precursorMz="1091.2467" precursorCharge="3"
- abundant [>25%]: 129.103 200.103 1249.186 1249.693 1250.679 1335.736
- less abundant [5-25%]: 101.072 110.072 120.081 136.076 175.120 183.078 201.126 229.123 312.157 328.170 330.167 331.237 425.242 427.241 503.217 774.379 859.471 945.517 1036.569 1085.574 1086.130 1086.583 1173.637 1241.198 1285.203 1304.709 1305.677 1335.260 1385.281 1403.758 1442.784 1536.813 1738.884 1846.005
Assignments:
y8	859.471
y21++	1036.569
y25++	1249.693
y26++	1285.203
y27++	1335.736
y28++	1385.281
y29++	1442.784
y31++	1536.813
b2	200.103
b5	503.217
b8	774.379
y1-H2O	129.103
b2-NH3	183.078
b18-NH3	1738.884
parent-NH3+++	1085.574
internal PMVV	427.241
imm(Q)	101.072
Shortlist:
1) AQSTDVTAPMVVLINAGSASASEIVAGALRDQ(deam)K: 45%
2) something unlisted: 55%

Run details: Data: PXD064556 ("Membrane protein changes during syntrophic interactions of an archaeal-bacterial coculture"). Species in the dataset: Nitratidesulfovibrio vulgaris str. Hildenborough and Methanococcus maripaludis S2. Sample conditions: material: whole cells; medium: CCMA medium, anaerobic, 37 °C; time: stationary phase. Digested with trypsin. Mass spectrometer: Orbitrap Exploris 480. Fragmentation method: HCD.